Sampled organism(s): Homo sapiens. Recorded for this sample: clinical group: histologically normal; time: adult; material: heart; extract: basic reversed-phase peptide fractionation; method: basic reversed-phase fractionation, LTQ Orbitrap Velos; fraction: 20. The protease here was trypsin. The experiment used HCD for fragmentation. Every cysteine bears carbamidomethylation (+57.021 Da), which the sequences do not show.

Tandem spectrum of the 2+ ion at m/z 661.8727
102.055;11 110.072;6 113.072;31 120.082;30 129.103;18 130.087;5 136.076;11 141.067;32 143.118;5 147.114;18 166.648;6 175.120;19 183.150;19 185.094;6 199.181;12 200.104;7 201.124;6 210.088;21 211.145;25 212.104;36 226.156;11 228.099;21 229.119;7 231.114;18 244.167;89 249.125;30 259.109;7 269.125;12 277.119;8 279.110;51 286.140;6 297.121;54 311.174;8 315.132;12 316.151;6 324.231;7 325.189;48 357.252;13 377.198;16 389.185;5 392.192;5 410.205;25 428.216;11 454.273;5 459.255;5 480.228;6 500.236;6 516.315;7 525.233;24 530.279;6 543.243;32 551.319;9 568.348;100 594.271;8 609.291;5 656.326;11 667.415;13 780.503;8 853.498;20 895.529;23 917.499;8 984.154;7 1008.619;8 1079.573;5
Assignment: (carb)-PSSLDLVPNLPK, 0.99
Modifications: carbamylation on the N-terminus | Calculated monoisotopic mass: 1321.7242 Da | Precursor error: +5.0 ppm | Explained intensity: 69% | From protein: Synaptopodin (SYNPO, Q8N3V7) | Organism: Homo sapiens | Precursor neutral mass: 1321.731 Da | Order not fixed by the main ion series: P8-N9
Matched peaks:
- 113.072: a1
- 129.103: y1-H2O
- 130.087: y1-NH3
- 141.067: b1
- 147.114: y1
- 183.150: internal LP-CO
- 200.104: a2
- 201.124: internal SL
- 210.088: b2-H2O
- 211.145: internal LP
- 212.104: internal PN
- 226.156: y2-H2O
- 228.099: b2
- 229.119: internal LD
- 244.167: y2
- 297.121: b3-H2O
- 311.174: internal VPN
- 315.132: b3
- 316.151: internal SLD
- 325.189: internal PNL
- 357.252: y3
- 410.205: b4-H2O
- 428.216: b4
- 454.273: y4-NH3
- 525.233: b5-H2O
- 543.243: b5
- 551.319: y5-NH3
- 568.348: y5
- 656.326: b6
- 667.415: y6
- 780.503: y7
- 895.529: y8
- 1008.619: y9
- 1079.573: b10